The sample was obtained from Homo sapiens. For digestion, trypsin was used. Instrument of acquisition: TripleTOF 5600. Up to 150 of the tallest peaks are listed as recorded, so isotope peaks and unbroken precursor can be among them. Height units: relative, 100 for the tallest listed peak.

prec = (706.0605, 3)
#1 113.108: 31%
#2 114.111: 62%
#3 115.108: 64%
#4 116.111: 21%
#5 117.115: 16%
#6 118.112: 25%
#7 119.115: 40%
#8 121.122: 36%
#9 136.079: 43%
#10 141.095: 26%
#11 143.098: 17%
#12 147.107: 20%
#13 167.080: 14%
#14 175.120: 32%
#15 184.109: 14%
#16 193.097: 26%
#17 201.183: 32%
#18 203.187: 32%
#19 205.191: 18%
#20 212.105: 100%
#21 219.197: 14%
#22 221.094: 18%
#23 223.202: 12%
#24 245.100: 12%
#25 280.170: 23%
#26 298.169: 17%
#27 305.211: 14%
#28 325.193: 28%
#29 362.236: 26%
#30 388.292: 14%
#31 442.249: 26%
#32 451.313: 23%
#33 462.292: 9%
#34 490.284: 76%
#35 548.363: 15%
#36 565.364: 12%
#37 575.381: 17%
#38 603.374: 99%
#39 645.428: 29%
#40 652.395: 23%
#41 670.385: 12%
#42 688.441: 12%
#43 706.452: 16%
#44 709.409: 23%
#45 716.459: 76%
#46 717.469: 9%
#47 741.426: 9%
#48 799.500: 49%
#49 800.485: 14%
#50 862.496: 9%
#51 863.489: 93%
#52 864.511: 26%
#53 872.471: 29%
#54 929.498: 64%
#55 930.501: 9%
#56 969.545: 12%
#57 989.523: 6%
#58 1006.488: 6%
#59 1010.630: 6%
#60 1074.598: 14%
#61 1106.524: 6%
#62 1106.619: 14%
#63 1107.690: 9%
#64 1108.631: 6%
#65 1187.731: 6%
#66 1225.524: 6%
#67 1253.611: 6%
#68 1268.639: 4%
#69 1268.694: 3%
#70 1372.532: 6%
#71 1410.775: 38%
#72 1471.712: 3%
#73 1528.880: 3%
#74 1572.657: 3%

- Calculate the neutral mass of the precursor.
  A neutral mass of 2115.160 Da follows from (m/z − 1.00728) × 3.

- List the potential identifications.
  (+304.21)-GQILM(+15.99)PNIGYGSNK(+304.21)
How sure: 0.99
Other contenders: n/a

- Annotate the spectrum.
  [(113.108, "tag reporter"), (114.111, "tag reporter"), (115.108, "tag reporter"), (116.111, "tag reporter"), (117.115, "tag reporter"), (118.112, "tag reporter"), (119.115, "tag reporter"), (121.122, "tag reporter"), (305.211, "tag ion"), (362.236, "b1+"), (451.313, "y1+"), (462.292, "a2+"), (490.284, "b2+"), (565.364, "y2+"), (575.381, "a3+"), (603.374, "b3+"), (652.395, "y3+"), (709.409, "y4+"), (716.459, "b4+"), (799.500, "b5-CH4SO+"), (863.489, "b5+"), (872.471, "y5+"), (929.498, "y6+"), (930.501, "y6+ M+1"), (1074.598, "b7+")]

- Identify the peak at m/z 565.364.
  m/z 565.364, ion y2+, the last 2 residues (NK), charge 1+.

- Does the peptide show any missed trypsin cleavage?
  None.